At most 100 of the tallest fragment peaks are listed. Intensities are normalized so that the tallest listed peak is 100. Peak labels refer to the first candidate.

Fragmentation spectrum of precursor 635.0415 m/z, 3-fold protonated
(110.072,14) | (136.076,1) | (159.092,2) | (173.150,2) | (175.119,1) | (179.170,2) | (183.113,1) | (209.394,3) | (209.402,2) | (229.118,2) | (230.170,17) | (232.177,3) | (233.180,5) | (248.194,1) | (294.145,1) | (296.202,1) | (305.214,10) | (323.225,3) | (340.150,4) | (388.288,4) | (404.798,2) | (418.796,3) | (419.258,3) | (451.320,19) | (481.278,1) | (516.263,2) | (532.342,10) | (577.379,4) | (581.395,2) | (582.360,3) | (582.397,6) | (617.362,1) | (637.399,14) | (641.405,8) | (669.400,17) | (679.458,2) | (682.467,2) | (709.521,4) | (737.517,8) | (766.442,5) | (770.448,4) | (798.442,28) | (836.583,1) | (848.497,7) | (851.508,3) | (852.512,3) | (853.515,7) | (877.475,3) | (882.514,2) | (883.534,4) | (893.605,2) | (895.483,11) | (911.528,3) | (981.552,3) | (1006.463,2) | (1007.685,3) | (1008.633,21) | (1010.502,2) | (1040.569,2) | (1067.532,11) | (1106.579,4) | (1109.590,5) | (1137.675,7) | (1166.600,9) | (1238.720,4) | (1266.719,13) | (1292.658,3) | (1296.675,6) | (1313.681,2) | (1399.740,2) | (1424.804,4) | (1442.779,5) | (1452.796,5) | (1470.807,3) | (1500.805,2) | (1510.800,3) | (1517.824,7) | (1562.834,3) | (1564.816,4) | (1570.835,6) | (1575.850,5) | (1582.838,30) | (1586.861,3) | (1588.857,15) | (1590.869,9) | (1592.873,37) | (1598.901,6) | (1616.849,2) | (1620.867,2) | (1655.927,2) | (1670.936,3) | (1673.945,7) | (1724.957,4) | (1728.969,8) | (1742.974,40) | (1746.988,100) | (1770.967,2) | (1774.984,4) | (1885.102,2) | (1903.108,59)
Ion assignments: 451.32 y1, 637.40 y2, 766.44 y3, 895.48 y4, 1010.50 y5, 1067.53 y6, 1166.60 y7, 737.52 b1, 836.58 b2, 418.80 b2^2, 893.61 b3, 1008.63 b4, 1137.68 b5, 1266.72 b6, 1452.80 b7, 877.48 y4-H2O, 709.52 a1, 1238.72 a6, 1424.80 a7, 1903.11 parent, 159.09 imm. W, 305.21 cleaved tag
Likeliest peptide: (+304.21)-K(+304.21)VGDEEWK(+304.21)
Chance of being right: 99%
Modified residues: a TMTpro tag on the N-terminus, a TMTpro tag on K1 and a TMTpro tag on K8
Elemental formula: C68[13C]21H142N14[15N]6O24
Calculated mass: 1902.1032 Da
Share of listed intensity explained: 28%
Bonds covered: 7 of 7
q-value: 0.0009
From protein: Titin (TTN, A0A9F5I8Y1)
Protein positions: 16448-16455
Species: Python bivittatus
Precursor neutral mass: 1902.103 Da
Residues the ladder does not order: none

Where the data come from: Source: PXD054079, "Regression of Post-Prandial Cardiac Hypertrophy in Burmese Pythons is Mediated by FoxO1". Derived from Python bivittatus. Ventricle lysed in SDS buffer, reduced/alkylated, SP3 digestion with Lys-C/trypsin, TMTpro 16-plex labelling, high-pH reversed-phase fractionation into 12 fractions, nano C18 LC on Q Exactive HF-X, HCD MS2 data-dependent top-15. Experimental condition: material: heart ventricle tissue; mixed: pooled feeding timepoints (TMT multiplex). The digesting enzyme was trypsin. The experiment used Q Exactive HF-X as its mass spectrometer. Fragments with a clear isotope pattern were recalculated as singly charged ions.